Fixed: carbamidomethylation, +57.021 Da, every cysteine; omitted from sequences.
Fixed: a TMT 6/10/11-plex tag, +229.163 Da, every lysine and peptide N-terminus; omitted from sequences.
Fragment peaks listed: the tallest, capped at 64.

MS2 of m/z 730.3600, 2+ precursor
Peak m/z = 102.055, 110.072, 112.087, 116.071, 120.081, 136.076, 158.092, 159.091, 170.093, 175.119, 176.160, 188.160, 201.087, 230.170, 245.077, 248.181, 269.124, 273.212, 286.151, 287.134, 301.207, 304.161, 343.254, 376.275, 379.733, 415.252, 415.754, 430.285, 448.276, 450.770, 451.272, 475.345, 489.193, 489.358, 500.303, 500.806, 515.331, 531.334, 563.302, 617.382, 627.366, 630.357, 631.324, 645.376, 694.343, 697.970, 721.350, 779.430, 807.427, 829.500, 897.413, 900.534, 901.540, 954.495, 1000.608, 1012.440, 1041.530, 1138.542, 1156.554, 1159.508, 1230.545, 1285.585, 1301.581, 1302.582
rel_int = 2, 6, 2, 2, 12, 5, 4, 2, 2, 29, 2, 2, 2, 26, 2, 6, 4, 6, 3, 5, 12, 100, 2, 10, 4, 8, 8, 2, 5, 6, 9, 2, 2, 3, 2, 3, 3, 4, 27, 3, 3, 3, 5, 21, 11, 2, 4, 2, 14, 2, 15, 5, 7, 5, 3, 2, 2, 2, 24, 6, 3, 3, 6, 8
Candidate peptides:
* AFDMLFSDER, firm, 99%
Elemental formula: C62[13C]4H99N14[15N]O20S | Calculated mass: 1458.7016 Da | Backbone bonds with an ion: 9 of 9 | Observed mass: 1458.705 Da
Fragment matches: 102.055 (imm. E); 112.087 (imm. R-NH3); 120.081 (imm. F); 158.092 (y1-NH3); 175.119 (y1); 230.170 (tag ion); 245.077 (int DE); 273.212 (a1); 286.151 (y2-H2O); 287.134 (y2-NH3); 301.207 (b1); 304.161 (y2); 448.276 (b2); 489.193 (y4-NH3); 563.302 (b3); 694.343 (b4); 721.350 (precursor-H2O++); 779.430 (a5); 807.427 (b5); 897.413 (y7); 954.495 (b6); 1012.440 (y8); 1041.530 (b7); 1138.542 (b8-H2O); 1156.554 (b8); 1159.508 (y9); 1285.585 (b9)

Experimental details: The specimen is from Oceanidesulfovibrio marinus. Recorded for this sample: run type: fraction series; strain: CS1; material: cells. Digestion enzyme: trypsin. Fragmentation: HCD; instrument: Q Exactive Plus.